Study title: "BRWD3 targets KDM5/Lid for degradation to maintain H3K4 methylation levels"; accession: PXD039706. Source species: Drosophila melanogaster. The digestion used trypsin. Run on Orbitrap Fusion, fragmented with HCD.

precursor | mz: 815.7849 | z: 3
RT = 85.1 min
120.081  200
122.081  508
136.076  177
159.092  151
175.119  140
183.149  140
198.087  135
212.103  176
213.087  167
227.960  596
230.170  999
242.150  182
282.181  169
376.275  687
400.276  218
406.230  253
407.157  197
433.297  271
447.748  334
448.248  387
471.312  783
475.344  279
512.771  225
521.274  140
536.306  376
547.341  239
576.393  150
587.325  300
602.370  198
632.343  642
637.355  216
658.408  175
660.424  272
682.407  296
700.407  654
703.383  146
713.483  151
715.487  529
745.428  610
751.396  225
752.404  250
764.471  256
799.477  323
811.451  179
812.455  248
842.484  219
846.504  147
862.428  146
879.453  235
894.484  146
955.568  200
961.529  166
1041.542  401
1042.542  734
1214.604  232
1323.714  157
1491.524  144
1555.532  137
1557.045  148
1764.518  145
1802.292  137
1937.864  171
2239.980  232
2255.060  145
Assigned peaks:
  376.275 y1
  536.306 y2
  637.355 y3
  751.396 y4
  879.453 y5
  400.276 b2
  471.312 b3
  682.407 b5
  811.451 b6
  1041.542 b8
  862.428 y5-NH3
  894.484 b7-H2O
  230.170 whole tag
Assignment: [+229.1629]-VAAPNETEIVSILQNTC[+57.0215]K[+229.1629] (confidence 0.99)
Mods: a TMT 6/10/11-plex tag on the N-terminus, carbamidomethylation on C17 and a TMT 6/10/11-plex tag on K18 | Formula: C100[13C]8H183N25[15N]2O34S | Monoisotopic mass: 2444.3351 Da | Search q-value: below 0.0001 | From protein: Replication factor C subunit 3 (RfC38, Q7KLW6) | Location: 223-240 | Species: Drosophila melanogaster | Neutral mass: 2444.333 Da